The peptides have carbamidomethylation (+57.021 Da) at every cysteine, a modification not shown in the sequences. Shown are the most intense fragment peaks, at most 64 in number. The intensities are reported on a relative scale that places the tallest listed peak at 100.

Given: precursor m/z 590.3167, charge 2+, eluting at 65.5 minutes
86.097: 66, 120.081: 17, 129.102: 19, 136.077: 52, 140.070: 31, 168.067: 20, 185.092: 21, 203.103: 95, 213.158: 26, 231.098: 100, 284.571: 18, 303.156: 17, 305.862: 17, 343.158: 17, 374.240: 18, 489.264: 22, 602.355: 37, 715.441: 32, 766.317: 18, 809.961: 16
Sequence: TEYAIIDNLK
How sure: confident, 99%
Runners-up: n/a
Modified residues: none
Error: +0.5 ppm
Matched intensity: 67%
Backbone bonds with an ion: 5 of 9
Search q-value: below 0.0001
From protein: ABC transporter, ATP-binding/permease protein (SPD_1622, A0A0H2ZML2)
Organism: Streptococcus pneumoniae
Peak assignments:
* 374.240 = y3
* 489.264 = y4
* 602.355 = y5
* 715.441 = y6
* 231.098 = b2
* 129.102 = y1-H2O
* 203.103 = a2
* 86.097 = imm. L/I
* 136.077 = imm. Y

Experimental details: Species in the dataset: Streptococcus pneumoniae TIGR4 and Streptococcus pneumoniae D39. Sample details: strain: TIGR4; genotype: wild type; material: cell lysate; extract: size-exclusion fractions 4-5, >10 kDa, SDS-PAGE band. The protease used was trypsin. These spectra were measured on Q Exactive HF.